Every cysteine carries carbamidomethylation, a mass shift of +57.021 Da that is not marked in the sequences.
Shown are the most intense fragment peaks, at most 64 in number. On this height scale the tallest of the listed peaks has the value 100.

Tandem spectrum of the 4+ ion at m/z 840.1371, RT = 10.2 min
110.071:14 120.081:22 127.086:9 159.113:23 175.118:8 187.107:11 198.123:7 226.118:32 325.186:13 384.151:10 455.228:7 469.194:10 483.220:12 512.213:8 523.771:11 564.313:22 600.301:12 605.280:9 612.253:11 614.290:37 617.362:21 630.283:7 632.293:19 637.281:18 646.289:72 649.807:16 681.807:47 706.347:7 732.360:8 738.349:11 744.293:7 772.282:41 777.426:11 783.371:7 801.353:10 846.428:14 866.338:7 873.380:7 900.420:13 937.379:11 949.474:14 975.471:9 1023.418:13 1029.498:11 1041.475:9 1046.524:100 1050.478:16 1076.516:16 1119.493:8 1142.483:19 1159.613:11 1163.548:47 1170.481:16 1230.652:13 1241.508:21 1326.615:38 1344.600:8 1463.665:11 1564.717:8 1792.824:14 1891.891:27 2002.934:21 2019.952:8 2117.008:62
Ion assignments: 2117.01 y18 | 1163.55 y10 | 772.28 b6 | 1326.62 y11 | 226.12 int PQ | 1891.89 y16 | 120.08 Imm-F | 1241.51 b11 | 2002.93 y17-NH3 | 617.36 y5 | 1142.48 a10 | 1170.48 b10 | 1076.52 y9 | 110.07 Imm-H | 1792.82 y15 | 846.43 y7 | 1023.42 b9 | 325.19 int PQV | 612.25 b5 | 1463.67 y12 | 975.47 y8 | 175.12 y1 | 2019.95 y17 | 512.21 b9(2+) | 1564.72 y13 | 744.29 a6 | 198.12 int PQ-CO | 706.35 y18(3+)
Peptide candidates:
* SCVQHCPPGFAPQVLDTHYSTENDVETIR (98%)
Modifications: only the fixed ones | Monoisotopic mass: 3356.5190 Da | Precursor error: +0.1 ppm | Share of listed intensity explained: 46% | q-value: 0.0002 | Measured neutral mass: 3356.519 Da | Stretches of unproven order: S1-H5, P7-G9, L15-D16, N23-D24, V25-I28

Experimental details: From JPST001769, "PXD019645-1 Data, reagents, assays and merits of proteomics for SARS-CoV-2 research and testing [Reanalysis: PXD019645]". The proteins were cleaved with trypsin. MS/MS acquired on Orbitrap Fusion Lumos.